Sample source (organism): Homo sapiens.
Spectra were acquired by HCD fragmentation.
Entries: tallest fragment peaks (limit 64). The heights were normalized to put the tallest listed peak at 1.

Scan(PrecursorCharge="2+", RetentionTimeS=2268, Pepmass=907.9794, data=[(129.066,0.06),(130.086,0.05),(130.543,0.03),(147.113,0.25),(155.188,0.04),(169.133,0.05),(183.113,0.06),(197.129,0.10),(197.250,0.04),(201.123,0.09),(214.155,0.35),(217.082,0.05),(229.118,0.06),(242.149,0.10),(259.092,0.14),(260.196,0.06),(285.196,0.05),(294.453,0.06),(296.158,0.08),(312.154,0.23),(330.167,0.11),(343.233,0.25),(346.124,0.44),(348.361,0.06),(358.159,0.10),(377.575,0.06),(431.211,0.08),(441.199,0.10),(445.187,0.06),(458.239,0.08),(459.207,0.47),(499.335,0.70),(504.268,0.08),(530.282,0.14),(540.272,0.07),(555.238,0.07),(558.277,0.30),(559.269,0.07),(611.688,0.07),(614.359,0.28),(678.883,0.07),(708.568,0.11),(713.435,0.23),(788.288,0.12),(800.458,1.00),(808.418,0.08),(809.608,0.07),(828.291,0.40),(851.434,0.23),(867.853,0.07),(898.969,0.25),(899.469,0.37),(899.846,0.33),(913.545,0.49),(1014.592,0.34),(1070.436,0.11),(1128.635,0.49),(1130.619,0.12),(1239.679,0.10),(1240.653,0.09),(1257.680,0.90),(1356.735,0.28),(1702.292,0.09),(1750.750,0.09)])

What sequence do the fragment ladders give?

In neutral form, the 2+ precursor at m/z 907.9794 has a mass of 1813.944 Da.

With water plus a proton (19.018) as the starting point, the y ladder from the C-terminus reads:
y1 147.113: +128.095 = K
y3 343.233: +196.120 = perhaps P + V (order unknown)
y4 499.335: +156.102 = R
y5 614.359: +115.024 = D
y6 713.435: +99.076 = V
y7 800.458: +87.023 = S
y8 913.545: +113.087 = L/I
y9 1014.592: +101.047 = T
y10 1128.635: +114.043 = N
y11 1257.680: +129.045 = E
y12 1356.735: +99.055 = V
The last y ion falls 458.22 short of MH+, which corresponds to a stretch of undetermined residues

The b series is read from the N-terminus and starts from a proton (1.007):
b2 201.123: +200.116 = perhaps L/I + S, or T + V (order unknown)
b3 330.167: +129.044 = E
b4 459.207: +129.040 = E
b5 558.277: +99.070 = V

Sequence with mass gaps: {200.116}EEVENTLSVDR{196.120}K. L = Leu or Ile.

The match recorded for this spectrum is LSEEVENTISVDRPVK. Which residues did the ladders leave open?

LS weighs 200.116, for the gap of 200.116.
PV weighs 196.121, for the gap of 196.120.
Calculated mass 1813.942 Da; observed 1813.944 Da.

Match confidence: 99%
Peak identities:
y7: 800.458
y11: 1257.680
y4: 499.335
y8: 913.545
y10: 1128.635
b4: 459.207
int(SEE): 346.124
prec-NH3^2: 899.469
y9: 1014.592
b5: 558.277
y5: 614.359
y12: 1356.735
y3: 343.233
prec-H2O^2: 898.969
y1: 147.113
y6: 713.435
b3-H2O: 312.154
y15^2: 851.434
int(EE): 259.092
a5: 530.282
b3: 330.167
b4-H2O: 441.199
y11-H2O: 1239.679
int(EEV): 358.159
int(PV): 197.129
b2: 201.123
y11-NH3: 1240.653
a4: 431.211
y12^2: 678.883
int(EV): 229.118
b2-H2O: 183.113
int(PV-CO): 169.133
int(SE): 217.082
y1-NH3: 130.086